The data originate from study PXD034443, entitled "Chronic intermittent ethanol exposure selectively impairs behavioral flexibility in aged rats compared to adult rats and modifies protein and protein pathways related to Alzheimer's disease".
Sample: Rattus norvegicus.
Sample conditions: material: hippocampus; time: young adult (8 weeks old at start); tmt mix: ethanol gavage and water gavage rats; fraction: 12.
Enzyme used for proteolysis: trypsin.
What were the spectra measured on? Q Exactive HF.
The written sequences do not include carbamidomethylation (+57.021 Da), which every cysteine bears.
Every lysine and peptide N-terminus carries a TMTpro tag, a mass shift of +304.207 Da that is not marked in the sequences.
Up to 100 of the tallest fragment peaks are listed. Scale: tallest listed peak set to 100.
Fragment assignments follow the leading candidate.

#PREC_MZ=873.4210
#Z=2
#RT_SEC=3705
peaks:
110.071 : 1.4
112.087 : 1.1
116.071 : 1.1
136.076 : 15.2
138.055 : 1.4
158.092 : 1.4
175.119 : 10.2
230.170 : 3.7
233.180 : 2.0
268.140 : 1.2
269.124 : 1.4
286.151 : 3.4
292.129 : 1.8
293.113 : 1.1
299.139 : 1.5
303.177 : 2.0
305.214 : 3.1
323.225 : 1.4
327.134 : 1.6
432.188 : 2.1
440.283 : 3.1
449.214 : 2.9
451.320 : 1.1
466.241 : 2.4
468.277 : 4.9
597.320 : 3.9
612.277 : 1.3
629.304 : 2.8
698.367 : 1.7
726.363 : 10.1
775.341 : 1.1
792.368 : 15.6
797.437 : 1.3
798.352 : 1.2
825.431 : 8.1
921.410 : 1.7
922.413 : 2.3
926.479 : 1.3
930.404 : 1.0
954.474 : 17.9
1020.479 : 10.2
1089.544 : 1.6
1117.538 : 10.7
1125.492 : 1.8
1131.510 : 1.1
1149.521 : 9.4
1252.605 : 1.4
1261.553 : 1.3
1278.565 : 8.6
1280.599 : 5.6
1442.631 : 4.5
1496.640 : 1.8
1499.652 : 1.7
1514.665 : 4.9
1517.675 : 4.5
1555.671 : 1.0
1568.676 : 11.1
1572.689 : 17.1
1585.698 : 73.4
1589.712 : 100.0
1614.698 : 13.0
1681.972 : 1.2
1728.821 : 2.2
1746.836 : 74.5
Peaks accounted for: y1 +R 175.119; y2 +Q 303.177; y3 +Y 466.241; y4 +Y 629.304; y5 +Y 792.368; y6 +E 921.410; y7 +V 1020.479; y8 +E 1149.521; y9 +E 1278.565; b1 +Y 468.277; b2 +E 597.320; b3 +E 726.363; b4 +V 825.431; b5 +E 954.474; b6 +Y 1117.538; b7 +Y 1280.599; y1-NH3 158.092; y2-NH3 286.151; y3-NH3 449.214; y4-NH3 612.277; y5-NH3 775.341; y8-H2O 1131.510; a1 440.283; a3 698.367; a4 797.437; a5 926.479; a6 1089.544; a7 1252.605; imm R-NH3 112.087; imm Y 136.076; tag ion 305.214
ID: YEEVEYYYQR
Assignment confidence: 99%
Other contenders: n/a
Elemental formula: C75[13C]7H113N15[15N]2O25
Calculated mass: 1744.8269 Da
Error: +0.3 ppm
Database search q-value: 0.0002
Order not shown by the fragments: none